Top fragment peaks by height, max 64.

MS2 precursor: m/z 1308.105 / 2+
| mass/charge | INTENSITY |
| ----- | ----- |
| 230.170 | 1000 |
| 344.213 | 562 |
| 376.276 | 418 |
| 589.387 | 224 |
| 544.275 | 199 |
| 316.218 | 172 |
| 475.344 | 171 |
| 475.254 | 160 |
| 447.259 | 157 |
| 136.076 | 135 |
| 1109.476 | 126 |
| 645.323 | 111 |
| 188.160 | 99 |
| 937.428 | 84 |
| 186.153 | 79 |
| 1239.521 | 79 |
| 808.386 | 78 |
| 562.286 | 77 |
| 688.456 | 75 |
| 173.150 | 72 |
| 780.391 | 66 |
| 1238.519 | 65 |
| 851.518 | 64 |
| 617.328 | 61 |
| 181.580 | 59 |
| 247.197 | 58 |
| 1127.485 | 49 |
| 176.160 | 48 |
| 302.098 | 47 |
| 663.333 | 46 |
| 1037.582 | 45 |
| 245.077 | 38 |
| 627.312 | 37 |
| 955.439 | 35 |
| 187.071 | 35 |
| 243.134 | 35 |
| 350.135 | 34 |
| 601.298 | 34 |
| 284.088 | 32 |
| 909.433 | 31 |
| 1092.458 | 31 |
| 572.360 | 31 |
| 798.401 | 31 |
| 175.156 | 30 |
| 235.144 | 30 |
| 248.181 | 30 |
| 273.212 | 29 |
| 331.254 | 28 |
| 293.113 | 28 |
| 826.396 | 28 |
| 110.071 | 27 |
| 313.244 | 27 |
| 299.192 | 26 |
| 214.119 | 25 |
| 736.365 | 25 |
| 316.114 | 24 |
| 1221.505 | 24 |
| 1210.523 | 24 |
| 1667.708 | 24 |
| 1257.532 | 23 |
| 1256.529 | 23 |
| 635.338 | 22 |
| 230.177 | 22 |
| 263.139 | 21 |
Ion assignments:
m/z 376.276: y1
m/z 475.344: y2
m/z 589.387: y3
m/z 688.456: y4
m/z 851.518: y5
m/z 1037.582: y7
m/z 344.213: b1
m/z 475.254: b2
m/z 562.286: b3
m/z 572.360: y3-NH3
m/z 1127.485: y17-H2O++
m/z 544.275: b3-H2O
m/z 645.323: b4-H3PO4
m/z 808.386: b5-H3PO4
m/z 937.428: b6-H3PO4
m/z 1109.476: b8-H3PO4
m/z 1238.519: b9-H3PO4
m/z 316.218: a1
m/z 447.259: a2
m/z 187.071: internal EG
m/z 214.119: internal VN
m/z 235.144: internal YV-CO
m/z 243.134: internal EL
m/z 245.077: internal DE
m/z 263.139: internal YV
m/z 284.088: internal EGD-H2O
m/z 293.113: internal YE
m/z 302.098: internal EGD
m/z 316.114: internal EGE
m/z 350.135: internal YEG
m/z 136.076: Y immonium
m/z 230.170: whole tag
m/z 1239.521: b9-H3PO4 isotope
Plausible peptides:
#1 [+229.1629]-NMST[+79.9663]YEGDELEGEYVNVK[+229.1629] [0.60]
#2 [+229.1629]-NMSTYEGDELEGEY[+79.9663]VNVK[+229.1629] [0.30]
#3 [+229.1629]-NMS[+79.9663]TYEGDELEGEYVNVK[+229.1629] [0.10]
The site of the modification is ambiguous.
Organism: Plasmodium falciparum

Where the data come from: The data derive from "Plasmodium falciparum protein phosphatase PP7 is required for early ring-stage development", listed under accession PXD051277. The material is from Plasmodium falciparum 3D7. Conditions of this sample: strain: 3D7 DiCre PP7-HA:loxP; material: schizonts (saponin-lysed parasite pellet); medium: RPMI 1640 with Albumax II in human erythrocytes; extract: SMOAC phosphopeptide enrichment, basic reversed-phase fractionation; tmt channels: vehicle (DMSO) vs rapamycin-induced PP7 disruption, 5 each; fraction: fraction 4. Enzyme: trypsin. Fragmentation: HCD; instrument: Orbitrap Eclipse.